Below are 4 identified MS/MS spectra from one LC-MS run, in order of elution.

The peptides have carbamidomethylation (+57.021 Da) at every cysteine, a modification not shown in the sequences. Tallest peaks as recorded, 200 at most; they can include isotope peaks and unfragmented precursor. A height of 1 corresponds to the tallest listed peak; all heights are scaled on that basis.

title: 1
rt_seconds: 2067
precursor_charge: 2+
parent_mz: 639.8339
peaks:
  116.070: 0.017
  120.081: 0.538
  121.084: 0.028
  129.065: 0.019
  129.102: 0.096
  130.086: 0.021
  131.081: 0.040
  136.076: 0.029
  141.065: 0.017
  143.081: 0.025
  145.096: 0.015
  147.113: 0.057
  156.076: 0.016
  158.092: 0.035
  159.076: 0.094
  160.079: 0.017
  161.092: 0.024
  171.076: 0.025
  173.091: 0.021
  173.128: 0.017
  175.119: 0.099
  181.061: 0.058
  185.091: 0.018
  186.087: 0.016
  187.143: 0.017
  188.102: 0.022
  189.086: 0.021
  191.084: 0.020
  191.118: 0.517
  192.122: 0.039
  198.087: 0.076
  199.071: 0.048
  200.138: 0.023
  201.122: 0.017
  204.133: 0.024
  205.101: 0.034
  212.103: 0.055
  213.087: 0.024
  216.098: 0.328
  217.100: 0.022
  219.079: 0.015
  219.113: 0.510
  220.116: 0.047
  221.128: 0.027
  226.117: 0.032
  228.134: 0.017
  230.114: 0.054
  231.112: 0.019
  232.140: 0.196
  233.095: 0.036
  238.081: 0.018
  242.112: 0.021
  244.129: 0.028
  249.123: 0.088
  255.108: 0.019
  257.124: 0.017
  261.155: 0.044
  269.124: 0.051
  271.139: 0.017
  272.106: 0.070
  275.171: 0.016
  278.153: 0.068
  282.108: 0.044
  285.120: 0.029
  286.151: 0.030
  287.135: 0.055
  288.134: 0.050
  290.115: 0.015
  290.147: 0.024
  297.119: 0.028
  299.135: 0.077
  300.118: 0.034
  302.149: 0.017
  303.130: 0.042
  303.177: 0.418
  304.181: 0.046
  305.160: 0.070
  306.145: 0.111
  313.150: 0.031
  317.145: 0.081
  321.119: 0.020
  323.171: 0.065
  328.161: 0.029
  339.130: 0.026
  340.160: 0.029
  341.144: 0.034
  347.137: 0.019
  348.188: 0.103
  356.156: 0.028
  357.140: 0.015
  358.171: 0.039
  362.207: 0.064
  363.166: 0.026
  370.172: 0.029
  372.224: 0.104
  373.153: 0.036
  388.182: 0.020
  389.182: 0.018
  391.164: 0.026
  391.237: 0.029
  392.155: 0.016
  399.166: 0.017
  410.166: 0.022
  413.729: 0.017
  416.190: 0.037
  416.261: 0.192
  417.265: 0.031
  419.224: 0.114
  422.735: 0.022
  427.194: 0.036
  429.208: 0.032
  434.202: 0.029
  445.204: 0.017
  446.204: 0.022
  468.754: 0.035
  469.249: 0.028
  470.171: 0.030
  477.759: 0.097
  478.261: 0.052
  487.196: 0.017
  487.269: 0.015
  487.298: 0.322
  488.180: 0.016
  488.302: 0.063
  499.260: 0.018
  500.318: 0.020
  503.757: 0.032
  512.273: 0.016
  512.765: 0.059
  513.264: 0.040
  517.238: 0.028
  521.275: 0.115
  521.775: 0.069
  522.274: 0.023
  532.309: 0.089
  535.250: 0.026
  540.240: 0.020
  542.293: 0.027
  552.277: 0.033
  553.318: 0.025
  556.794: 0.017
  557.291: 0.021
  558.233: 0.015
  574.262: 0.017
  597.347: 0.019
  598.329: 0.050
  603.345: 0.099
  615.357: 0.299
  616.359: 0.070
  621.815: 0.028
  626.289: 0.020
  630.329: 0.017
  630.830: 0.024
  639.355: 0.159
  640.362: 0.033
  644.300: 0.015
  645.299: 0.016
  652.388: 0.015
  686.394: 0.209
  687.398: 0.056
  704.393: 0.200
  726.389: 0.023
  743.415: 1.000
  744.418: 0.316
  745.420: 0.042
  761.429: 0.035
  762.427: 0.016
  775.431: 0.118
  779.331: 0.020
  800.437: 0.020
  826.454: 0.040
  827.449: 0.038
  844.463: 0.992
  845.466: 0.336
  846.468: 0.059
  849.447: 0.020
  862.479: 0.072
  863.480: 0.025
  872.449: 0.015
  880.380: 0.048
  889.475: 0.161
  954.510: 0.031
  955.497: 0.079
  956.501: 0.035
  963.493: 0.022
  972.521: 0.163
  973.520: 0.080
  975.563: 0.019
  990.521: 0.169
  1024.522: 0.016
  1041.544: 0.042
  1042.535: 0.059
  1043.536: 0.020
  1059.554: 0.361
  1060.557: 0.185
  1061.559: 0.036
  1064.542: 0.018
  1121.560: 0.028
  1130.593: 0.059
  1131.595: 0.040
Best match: FASQTGAQAIAGR picked at isotope +1 (prob. 0.99)
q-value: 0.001
Taxon: Phaffia rhodozyma
Annotation:
| m/z | ion |
|---|---|
| 743.415 | y8+ |
| 844.463 | y9+ |
| 120.081 | immonium F |
| 191.118 | a2+ |
| 219.113 | b2+ |
| 303.177 | y3+ |
| 1059.554 | y11+ |
| 845.466 | y9+ M+1 |
| 216.098 | SQ internal |
| 487.298 | y5+ |
| 744.418 | y8+ M+1 |
| 615.357 | y6+ |
| 686.394 | y7+ |
| 232.140 | y2+ |
| 416.261 | y4+ |
| 1060.557 | y11+ M+1 |
| 972.521 | y10+ |
| 521.275 | y11-H2O++ |
| 306.145 | b3+ |
| 175.119 | y1+ |
| 477.759 | y10-H2O++ |
| 159.076 | AS internal |
| 317.145 | SQT internal |
| 973.520 | y10+ M+1 |
| 955.497 | y10-NH3+ |
| 299.135 | SQT-H2O internal |
| 198.087 | SQ-H2O internal |
| 616.359 | y6+ M+1 |
| 521.775 | y11-H2O++ M+1 |
| 278.153 | a3+ |
| 488.302 | y5+ M+1 |
| 1042.535 | y11-NH3+ |
| 846.468 | y9+ M+2 |
| 1130.593 | y12+ |
| 687.398 | y7+ M+1 |
| 287.135 | ASQ internal |
| 212.103 | QT-H2O internal |
| 230.114 | QT internal |
| 478.261 | y10-H2O++ M+1 |
| 269.124 | ASQ-H2O internal |
| 598.329 | y6-NH3+ |
| 288.134 | b3-H2O+ |
| 220.116 | b2+ M+1 |
| 304.181 | y3+ M+1 |
| 1041.544 | y11-H2O+ |
| 745.420 | y8+ M+2 |
| 131.081 | AS-CO internal |
| 1131.595 | y12+ M+1 |
| 826.454 | y9-H2O+ |
| 192.122 | a2+ M+1 |
| 358.171 | QTGA internal |
| 416.190 | b4-H2O+ |
| 1061.559 | y11+ M+2 |
| 956.501 | y10-NH3+ M+1 |
| 158.092 | y1-NH3+ |
| 417.265 | y4+ M+1 |
| 954.510 | y10-H2O+ |
| 286.151 | y3-NH3+ |
| 328.161 | GAQA internal |
| 434.202 | b4+ |
| 517.238 | b5-H2O+ |
| 121.084 | immonium F M+1 |
| 535.250 | b5+ |
| 630.830 | parent-H2O++ M+1 |
| 726.389 | y8-NH3+ |
| 522.274 | y11-H2O++ M+2 |
| 422.735 | y9++ |
| 217.100 | SQ internal M+1 |
| 188.102 | SQ-CO internal |
| 557.291 | y12-NH3++ |
| 388.182 | ASQT internal |
| 1043.536 | y11-NH3+ M+1 |
| 129.065 | GA internal |
| 160.079 | AS internal M+1 |
| 413.729 | y9-H2O++ |
| 257.124 | GAQ internal |
| 574.262 | b6-H2O+ |
| 141.065 | AS-H2O internal |
| 556.794 | y12-H2O++ |
| 630.329 | parent-H2O++ |
| 271.139 | AQA internal |
| 645.299 | b7-H2O+ |

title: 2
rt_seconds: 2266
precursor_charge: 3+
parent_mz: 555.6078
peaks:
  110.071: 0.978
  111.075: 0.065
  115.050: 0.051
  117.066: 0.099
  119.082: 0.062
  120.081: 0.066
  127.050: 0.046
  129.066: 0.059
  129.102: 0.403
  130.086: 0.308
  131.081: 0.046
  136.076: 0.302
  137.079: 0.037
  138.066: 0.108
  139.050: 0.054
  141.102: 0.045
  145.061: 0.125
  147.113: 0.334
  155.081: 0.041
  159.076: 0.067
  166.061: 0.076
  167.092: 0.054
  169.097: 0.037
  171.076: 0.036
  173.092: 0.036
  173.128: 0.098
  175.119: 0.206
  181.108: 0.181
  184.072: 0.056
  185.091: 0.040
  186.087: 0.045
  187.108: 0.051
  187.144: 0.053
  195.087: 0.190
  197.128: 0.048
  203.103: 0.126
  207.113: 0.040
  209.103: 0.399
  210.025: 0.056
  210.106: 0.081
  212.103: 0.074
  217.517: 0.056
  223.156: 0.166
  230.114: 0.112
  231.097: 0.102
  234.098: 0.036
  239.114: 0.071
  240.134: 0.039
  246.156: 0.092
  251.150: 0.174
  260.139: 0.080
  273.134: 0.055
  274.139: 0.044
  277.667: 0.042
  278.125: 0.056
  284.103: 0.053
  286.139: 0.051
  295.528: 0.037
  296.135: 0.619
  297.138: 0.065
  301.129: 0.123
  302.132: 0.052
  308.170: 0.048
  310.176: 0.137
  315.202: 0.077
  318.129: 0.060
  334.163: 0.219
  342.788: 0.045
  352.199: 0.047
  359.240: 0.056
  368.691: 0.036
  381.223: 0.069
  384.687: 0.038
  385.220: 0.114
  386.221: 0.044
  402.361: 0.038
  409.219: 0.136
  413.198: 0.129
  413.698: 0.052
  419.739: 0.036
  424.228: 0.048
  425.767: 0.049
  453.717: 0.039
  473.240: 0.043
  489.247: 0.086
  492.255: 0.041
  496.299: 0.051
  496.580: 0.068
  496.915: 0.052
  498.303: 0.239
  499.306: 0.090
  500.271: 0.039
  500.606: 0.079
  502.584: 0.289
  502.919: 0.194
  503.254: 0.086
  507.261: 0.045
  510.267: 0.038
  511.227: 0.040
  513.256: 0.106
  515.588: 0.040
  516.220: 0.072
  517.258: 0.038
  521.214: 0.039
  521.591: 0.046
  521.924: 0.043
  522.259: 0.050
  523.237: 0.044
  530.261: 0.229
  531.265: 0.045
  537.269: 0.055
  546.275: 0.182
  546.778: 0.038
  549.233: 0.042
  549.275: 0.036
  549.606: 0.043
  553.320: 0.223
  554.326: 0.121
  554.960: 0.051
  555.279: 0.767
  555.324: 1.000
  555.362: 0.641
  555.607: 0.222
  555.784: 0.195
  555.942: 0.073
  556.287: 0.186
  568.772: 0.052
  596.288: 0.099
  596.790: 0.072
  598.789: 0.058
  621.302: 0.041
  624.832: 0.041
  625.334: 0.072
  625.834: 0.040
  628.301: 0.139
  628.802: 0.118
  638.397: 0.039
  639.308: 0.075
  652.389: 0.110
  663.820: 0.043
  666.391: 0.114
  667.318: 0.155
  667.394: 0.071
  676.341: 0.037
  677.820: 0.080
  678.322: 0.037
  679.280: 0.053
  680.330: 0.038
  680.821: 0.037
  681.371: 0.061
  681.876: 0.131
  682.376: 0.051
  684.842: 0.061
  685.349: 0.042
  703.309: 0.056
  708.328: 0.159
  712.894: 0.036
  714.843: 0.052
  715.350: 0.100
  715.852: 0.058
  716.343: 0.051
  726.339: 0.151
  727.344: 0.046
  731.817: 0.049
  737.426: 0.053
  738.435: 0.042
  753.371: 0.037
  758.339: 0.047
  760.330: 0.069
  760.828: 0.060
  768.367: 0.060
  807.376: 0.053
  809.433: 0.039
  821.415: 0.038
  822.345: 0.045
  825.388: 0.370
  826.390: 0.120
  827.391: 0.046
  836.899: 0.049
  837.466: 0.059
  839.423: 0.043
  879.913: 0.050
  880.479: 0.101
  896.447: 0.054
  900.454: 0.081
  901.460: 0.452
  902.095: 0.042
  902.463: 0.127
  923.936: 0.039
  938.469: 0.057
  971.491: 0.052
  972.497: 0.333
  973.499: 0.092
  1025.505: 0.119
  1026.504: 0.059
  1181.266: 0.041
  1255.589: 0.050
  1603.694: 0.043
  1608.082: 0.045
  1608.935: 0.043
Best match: TGHITESLGTHGYYK picked at isotope +1 (prob. 0.99)
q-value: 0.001
Taxon: Phaffia rhodozyma
Annotation:
| m/z | ion |
|---|---|
| 110.071 | immonium H |
| 296.135 | b3+ |
| 129.102 | y1-H2O+ |
| 825.388 | y7+ |
| 147.113 | y1+ |
| 130.086 | y1-NH3+ |
| 136.076 | immonium Y |
| 502.584 | y13+++ |
| 530.261 | y4+ |
| 334.163 | y5++ |
| 502.919 | y13+++ M+1 |
| 195.087 | GH internal |
| 251.150 | HI internal |
| 223.156 | HI-CO internal |
| 708.328 | b7-H2O+ |
| 667.318 | y5+ |
| 726.339 | b7+ |
| 628.301 | y11++ |
| 310.176 | y2+ |
| 409.219 | b4+ |
| 413.198 | y7++ |
| 203.103 | TE-CO internal |
| 826.390 | y7+ M+1 |
| 1025.505 | y9+ |
| 628.802 | y11++ M+1 |
| 513.256 | y9++ |
| 231.097 | TE internal |
| 596.288 | b12++ |
| 503.254 | y13+++ M+2 |
| 677.820 | b13++ |
| 639.308 | b6+ |
| 596.790 | b12++ M+1 |
| 239.114 | TH internal |
| 381.223 | a4+ |
| 159.076 | b2+ |
| 297.138 | b3+ M+1 |
| 111.075 | immonium H M+1 |
| 684.842 | y12++ |
| 318.129 | TES internal |
| 768.367 | y6+ |
| 1026.504 | y9+ M+1 |
| 938.469 | y8+ |
| 278.125 | b3-H2O+ |
| 167.092 | GH-CO internal |
| 896.447 | b9+ |
| 807.376 | y7-H2O+ |
| 413.698 | y7++ M+1 |
| 568.772 | y10-H2O++ |
| 522.259 | y14+++ M+2 |
| 1255.589 | y11+ |
| 308.170 | GHI internal |
| 352.199 | HIT internal |
| 827.391 | y7+ M+2 |
| 521.591 | y14+++ |
| 727.344 | b7+ M+1 |
| 131.081 | a2+ |
| 531.265 | y4+ M+1 |
| 549.606 | parent-H2O+++ M+1 |
| 521.924 | y14+++ M+1 |
| 473.240 | y3+ |
| 839.423 | b8+ |
| 685.349 | y12++ M+1 |
| 492.255 | b5-H2O+ |
| 621.302 | b6-H2O+ |
| 521.214 | HGYY internal |
| 821.415 | b8-H2O+ |
| 510.267 | b5+ |
| 384.687 | y6++ |
| 678.322 | b13++ M+1 |
| 753.371 | y13++ |
| 137.079 | immonium Y M+1 |
| 549.275 | parent-H2O+++ |

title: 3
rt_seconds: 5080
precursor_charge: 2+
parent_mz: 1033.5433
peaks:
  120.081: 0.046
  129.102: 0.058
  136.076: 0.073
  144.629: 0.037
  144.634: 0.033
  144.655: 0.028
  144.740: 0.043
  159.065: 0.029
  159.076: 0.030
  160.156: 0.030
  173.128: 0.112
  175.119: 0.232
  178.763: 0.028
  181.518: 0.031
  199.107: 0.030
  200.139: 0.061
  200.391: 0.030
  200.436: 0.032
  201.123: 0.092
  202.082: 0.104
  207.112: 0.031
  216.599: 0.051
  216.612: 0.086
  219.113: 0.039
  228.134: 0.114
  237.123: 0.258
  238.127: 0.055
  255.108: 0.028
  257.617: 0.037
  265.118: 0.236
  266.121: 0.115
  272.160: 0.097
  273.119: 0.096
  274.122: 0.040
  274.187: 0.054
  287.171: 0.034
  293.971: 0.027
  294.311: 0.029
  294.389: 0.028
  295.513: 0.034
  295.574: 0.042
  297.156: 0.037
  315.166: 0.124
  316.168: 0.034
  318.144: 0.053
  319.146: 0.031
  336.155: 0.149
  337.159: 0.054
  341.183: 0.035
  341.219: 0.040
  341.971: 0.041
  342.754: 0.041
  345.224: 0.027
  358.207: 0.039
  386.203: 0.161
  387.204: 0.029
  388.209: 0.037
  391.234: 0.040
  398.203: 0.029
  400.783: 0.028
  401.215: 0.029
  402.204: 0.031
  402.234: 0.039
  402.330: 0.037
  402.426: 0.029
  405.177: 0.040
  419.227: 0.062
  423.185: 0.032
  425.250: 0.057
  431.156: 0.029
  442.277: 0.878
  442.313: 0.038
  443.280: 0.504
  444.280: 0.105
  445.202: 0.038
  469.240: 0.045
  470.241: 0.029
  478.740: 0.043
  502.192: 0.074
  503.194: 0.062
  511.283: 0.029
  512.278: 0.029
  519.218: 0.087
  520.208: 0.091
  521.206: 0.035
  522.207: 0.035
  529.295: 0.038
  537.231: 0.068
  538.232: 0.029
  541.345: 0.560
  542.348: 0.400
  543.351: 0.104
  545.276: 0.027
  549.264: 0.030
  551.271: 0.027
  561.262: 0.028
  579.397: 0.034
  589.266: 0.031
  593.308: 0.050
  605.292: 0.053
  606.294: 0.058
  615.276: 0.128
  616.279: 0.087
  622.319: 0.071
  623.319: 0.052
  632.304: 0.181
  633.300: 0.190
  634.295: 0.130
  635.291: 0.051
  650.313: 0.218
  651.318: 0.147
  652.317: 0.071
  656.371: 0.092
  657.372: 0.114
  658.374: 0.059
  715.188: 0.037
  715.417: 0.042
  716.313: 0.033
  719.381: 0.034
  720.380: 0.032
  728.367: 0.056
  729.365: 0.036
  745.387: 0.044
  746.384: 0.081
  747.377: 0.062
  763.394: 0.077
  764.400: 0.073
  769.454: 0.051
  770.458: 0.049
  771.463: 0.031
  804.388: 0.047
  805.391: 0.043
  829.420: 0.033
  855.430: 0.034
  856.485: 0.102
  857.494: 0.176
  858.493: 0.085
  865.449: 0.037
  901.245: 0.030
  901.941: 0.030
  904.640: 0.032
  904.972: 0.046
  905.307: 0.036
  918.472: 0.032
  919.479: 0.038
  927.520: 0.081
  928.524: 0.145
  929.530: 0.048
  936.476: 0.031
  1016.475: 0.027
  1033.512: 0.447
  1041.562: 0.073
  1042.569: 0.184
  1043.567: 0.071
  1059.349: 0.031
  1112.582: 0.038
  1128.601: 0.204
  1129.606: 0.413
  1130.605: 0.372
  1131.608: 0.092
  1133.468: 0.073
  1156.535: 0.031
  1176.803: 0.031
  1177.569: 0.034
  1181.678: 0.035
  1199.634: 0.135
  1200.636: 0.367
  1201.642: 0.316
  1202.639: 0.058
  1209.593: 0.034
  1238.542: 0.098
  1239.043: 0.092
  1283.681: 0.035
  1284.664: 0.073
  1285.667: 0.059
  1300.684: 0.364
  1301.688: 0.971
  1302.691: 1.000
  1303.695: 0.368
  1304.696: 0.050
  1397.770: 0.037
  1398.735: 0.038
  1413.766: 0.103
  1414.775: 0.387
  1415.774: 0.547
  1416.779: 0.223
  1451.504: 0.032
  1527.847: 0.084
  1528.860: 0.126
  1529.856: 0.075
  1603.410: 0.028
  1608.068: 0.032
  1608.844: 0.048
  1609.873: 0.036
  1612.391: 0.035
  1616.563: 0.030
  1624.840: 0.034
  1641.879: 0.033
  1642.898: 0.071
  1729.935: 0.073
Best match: TYASNLITASNASLDVPAVR picked at isotope +3 (prob. 0.99)
Taxon: Phaffia rhodozyma
Annotation:
| m/z | ion |
|---|---|
| 1302.691 | y13+ M+2 |
| 1301.688 | y13+ M+1 |
| 442.277 | y4+ |
| 541.345 | y5+ |
| 1415.774 | y14+ M+2 |
| 443.280 | y4+ M+1 |
| 1129.606 | y11+ M+1 |
| 542.348 | y5+ M+1 |
| 1414.775 | y14+ M+1 |
| 1130.605 | y11+ M+2 |
| 1303.695 | y13+ M+3 |
| 1200.636 | y12+ M+1 |
| 1300.684 | y13+ |
| 1201.642 | y12+ M+2 |
| 237.123 | a2+ |
| 265.118 | b2+ |
| 175.119 | y1+ |
| 1416.779 | y14+ M+3 |
| 650.313 | b6+ |
| 1128.601 | y11+ |
| 1042.569 | y10+ M+1 |
| 632.304 | b6-H2O+ |
| 857.494 | y8+ M+1 |
| 386.203 | ASNL internal |
| 336.155 | b3+ |
| 651.318 | b6+ M+1 |
| 928.524 | y9+ M+1 |
| 1199.634 | y12+ |
| 315.166 | SNL internal |
| 657.372 | y6+ M+1 |
| 444.280 | y4+ M+2 |
| 543.351 | y5+ M+2 |
| 1413.766 | y14+ |
| 856.485 | y8+ |
| 272.160 | ASL internal |
| 273.119 | ASN internal |
| 1131.608 | y11+ M+3 |
| 656.371 | y6+ |
| 520.208 | b5-NH3+ |
| 519.218 | b5-H2O+ |
| 858.493 | y8+ M+2 |
| 927.520 | y9+ |
| 746.384 | b7-H2O+ M+1 |
| 763.394 | b7+ |
| 1041.562 | y10+ |
| 136.076 | immonium Y |
| 764.400 | b7+ M+1 |
| 652.317 | b6+ M+2 |
| 1043.567 | y10+ M+2 |
| 622.319 | a6+ |
| 537.231 | b5+ |
| 658.374 | y6+ M+2 |
| 1202.639 | y12+ M+3 |
| 425.250 | y4-NH3+ |
| 238.127 | a2+ M+1 |
| 337.159 | b3+ M+1 |
| 274.187 | y2+ |
| 318.144 | b3-H2O+ |
| 623.319 | a6+ M+1 |
| 769.454 | y7+ |
| 770.458 | y7+ M+1 |
| 929.530 | y9+ M+2 |
| 745.387 | b7-H2O+ |
| 341.219 | NLI internal |
| 274.122 | ASN internal M+1 |
| 405.177 | b4-H2O+ |
| 297.156 | SNL-H2O internal |
| 316.168 | SNL internal M+1 |
| 423.185 | b4+ |
| 771.463 | y7+ M+2 |
| 387.204 | ASNL internal M+1 |
| 512.278 | y10-H2O++ |
| 538.232 | b5+ M+1 |
| 255.108 | ASN-H2O internal |
| 345.224 | y3+ |

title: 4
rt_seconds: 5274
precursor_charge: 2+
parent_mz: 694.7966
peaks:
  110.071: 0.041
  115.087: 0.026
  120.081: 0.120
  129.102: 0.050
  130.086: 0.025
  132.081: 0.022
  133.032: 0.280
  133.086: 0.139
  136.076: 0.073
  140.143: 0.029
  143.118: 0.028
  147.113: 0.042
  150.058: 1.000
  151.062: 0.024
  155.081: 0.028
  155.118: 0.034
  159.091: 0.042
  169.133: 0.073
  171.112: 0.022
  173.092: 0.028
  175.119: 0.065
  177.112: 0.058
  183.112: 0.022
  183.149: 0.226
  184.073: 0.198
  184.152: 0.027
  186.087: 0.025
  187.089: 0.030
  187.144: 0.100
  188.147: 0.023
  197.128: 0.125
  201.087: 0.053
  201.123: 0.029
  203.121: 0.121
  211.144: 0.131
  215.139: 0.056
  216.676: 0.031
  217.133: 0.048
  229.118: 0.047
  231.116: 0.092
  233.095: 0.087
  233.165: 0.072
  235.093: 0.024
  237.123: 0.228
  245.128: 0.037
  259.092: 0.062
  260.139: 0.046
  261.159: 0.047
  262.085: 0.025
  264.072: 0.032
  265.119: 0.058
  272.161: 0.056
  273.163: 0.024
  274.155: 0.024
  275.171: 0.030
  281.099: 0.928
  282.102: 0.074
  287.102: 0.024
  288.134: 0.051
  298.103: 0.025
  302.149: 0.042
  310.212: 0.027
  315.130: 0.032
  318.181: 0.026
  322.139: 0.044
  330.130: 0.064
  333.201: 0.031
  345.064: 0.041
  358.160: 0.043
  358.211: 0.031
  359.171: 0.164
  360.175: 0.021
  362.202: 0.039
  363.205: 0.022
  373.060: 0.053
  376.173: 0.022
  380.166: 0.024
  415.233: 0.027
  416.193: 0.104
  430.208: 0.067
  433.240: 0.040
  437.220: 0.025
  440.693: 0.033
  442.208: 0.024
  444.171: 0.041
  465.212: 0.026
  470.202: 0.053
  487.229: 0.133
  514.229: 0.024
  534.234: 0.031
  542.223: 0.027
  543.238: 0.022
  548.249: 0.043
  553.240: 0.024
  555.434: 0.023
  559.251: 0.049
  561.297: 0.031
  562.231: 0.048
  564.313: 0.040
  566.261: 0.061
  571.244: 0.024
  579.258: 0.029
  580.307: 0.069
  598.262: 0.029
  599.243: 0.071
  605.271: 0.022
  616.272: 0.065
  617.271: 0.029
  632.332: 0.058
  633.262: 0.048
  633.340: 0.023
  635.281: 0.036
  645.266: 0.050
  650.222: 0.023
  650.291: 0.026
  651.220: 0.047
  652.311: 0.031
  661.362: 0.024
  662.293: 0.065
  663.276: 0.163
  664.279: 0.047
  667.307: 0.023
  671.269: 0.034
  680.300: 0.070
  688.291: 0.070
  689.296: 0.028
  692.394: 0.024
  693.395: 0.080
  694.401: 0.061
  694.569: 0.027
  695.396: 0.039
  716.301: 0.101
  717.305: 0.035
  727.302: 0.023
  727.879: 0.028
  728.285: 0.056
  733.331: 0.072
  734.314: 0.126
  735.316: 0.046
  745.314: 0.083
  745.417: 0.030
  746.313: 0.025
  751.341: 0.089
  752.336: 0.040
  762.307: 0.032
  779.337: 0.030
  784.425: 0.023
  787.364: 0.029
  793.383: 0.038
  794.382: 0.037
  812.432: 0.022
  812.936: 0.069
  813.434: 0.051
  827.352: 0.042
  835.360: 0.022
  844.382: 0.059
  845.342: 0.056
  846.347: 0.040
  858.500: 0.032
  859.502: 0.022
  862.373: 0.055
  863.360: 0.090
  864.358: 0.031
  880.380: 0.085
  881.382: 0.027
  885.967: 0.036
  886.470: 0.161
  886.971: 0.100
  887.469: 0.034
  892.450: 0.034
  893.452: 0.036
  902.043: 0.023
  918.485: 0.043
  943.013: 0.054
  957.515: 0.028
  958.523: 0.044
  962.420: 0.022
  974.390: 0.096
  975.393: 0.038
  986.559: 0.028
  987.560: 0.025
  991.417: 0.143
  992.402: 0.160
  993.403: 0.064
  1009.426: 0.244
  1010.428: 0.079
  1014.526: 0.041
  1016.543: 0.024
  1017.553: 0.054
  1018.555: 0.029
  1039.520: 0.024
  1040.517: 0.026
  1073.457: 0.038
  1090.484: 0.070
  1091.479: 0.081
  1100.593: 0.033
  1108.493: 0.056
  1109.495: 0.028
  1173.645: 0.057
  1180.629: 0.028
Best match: TYGPFNAEEVMM (prob. 0.99)
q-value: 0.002
Annotation:
| m/z | ion |
|---|---|
| 150.058 | y1+ |
| 281.099 | y2+ |
| 1009.426 | b9+ |
| 237.123 | a2+ |
| 359.171 | PFN internal |
| 663.276 | b6-NH3+ |
| 992.402 | b9-NH3+ |
| 991.417 | b9-H2O+ |
| 734.314 | b7-NH3+ |
| 203.121 | VM-CO internal |
| 120.081 | immonium F |
| 416.193 | GPFN internal |
| 231.116 | VM internal |
| 863.360 | b8-NH3+ |
| 751.341 | b7+ |
| 880.380 | b8+ |
| 1091.479 | b10-H2O+ M+1 |
| 1010.428 | b9+ M+1 |
| 282.102 | y2+ M+1 |
| 136.076 | immonium Y |
| 733.331 | b7-H2O+ |
| 680.300 | b6+ |
| 688.291 | PFNAEE internal |
| 1090.484 | b10-H2O+ |
| 430.208 | PFNA internal |
| 662.293 | b6-H2O+ |
| 330.130 | AEE internal |
| 993.403 | b9-NH3+ M+1 |
| 259.092 | EE internal |
| 566.261 | b5+ |
| 265.119 | b2+ |
| 1108.493 | b10+ |
| 862.373 | b8-H2O+ |
| 201.087 | AE internal |
| 559.251 | PFNAE internal |
| 217.133 | PF-CO internal |
| 229.118 | EV internal |
| 664.279 | b6-NH3+ M+1 |
| 735.316 | b7-NH3+ M+1 |
| 322.139 | b3+ |
| 548.249 | b5-H2O+ |
| 358.160 | EEV internal |
| 302.149 | GPF internal |
| 444.171 | NAEE internal |
| 245.128 | PF internal |
| 315.130 | NAE internal |
| 864.358 | b8-NH3+ M+1 |
| 652.311 | a6+ |
| 201.123 | EV-CO internal |
| 689.296 | PFNAEE internal M+1 |
| 1109.495 | b10+ M+1 |
| 155.081 | GP internal |
| 173.092 | AE-CO internal |
| 881.382 | b8+ M+1 |
| 465.212 | YGPF internal |
| 186.087 | NA internal |
| 151.062 | y1+ M+1 |
| 380.166 | y3+ |
| 360.175 | PFN internal M+1 |

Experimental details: organism=Phaffia rhodozyma. Recorded for this sample: strain: CBS 6938; genotype: wild type; material: cells; time: 12 h culture; extract: K-ε-GG ubiquitin remnant peptide enrichment. Digest: trypsin. Mass spectrometer Q Exactive HF-X, fragmentation HCD.